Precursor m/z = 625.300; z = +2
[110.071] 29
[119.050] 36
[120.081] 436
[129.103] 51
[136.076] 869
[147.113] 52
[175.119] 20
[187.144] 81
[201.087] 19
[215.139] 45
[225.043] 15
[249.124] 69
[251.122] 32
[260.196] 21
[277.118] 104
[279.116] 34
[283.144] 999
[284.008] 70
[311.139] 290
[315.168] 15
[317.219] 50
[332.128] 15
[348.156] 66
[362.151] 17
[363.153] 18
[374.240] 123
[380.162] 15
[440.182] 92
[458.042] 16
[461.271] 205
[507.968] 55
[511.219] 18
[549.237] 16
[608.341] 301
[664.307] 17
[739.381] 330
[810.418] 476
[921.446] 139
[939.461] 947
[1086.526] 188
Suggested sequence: YFEAMFSGGLK
Match probability: 99%
PTMs: none
Formula: C59H84N12O16S
Matched intensity: 93%
From protein: Ectoderm-neural cortex protein 1 (ENC1, O14682)
Position in protein: 70-80
Species: Homo sapiens
Order not fixed by the main ion series: none
Marked peaks: 120.081 immonium F, 129.103 y1-H2O, 136.076 immonium Y, 147.113 y1, 201.087 internal EA, 249.124 internal FE-CO, 251.122 internal MF-CO, 260.196 y2, 277.118 internal FE, 279.116 internal MF, 283.144 a2, 311.139 b2, 315.168 internal SGGL, 317.219 y3, 332.128 internal EAM, 348.156 internal FEA, 374.240 y4, 440.182 b3, 461.271 y5, 511.219 b4, 608.341 y6, 739.381 y7, 810.418 y8, 921.446 y9-H2O, 939.461 y9, 1086.526 y10

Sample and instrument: The specimen is from Homo sapiens. Digestion protease: trypsin. Peptides were fragmented with HCD.